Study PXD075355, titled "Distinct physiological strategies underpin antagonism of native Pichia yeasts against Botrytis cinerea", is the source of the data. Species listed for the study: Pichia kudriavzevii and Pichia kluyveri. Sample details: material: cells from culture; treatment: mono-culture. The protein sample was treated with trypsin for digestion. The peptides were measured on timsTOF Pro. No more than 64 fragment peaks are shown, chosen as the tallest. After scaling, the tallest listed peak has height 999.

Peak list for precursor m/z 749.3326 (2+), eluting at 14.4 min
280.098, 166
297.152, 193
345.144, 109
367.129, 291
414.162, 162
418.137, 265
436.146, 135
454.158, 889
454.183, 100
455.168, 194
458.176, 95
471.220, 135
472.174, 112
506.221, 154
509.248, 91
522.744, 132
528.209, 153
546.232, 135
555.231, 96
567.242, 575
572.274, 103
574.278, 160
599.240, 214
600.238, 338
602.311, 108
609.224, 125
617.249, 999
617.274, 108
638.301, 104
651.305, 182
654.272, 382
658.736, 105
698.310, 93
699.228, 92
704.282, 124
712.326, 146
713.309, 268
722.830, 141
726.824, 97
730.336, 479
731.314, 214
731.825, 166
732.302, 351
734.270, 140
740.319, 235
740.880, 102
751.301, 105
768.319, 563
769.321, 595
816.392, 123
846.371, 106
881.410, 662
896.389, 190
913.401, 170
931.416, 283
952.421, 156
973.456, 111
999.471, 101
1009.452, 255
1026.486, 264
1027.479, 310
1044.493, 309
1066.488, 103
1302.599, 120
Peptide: SEQSNAINSISSTC[Carbamidomethyl] (99%)
Mods: carbamidomethylation on C14
Elemental formula: C57H96N18O27S
Cleavages seen: 9 of 13
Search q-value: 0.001
Source protein: Family 17 glucosidase (DAPK24_045580, A0AAV5R9C2)
Position in protein: 320-333
Species: Pichia kluyveri
Specificity: one end was not made by the enzyme
Interpreted peaks: 280.098: y2, 345.144: b3, 367.129: y3, 414.162: b4-H2O, 436.146: y4-H2O, 454.158: y4, 528.209: b5-H2O, 567.242: y5, 599.240: b6-H2O, 617.249: b6, 654.272: y6, 712.326: b7-H2O, 713.309: b7-NH3, 730.336: b7, 740.319: precursor-H2O^2+, 751.301: y7-NH3, 768.319: y7, 881.410: y8, 913.401: b9-H2O, 931.416: b9, 1026.486: b10-H2O, 1027.479: b10-NH3, 1044.493: b10, 1066.488: y10, 1302.599: b13-NH3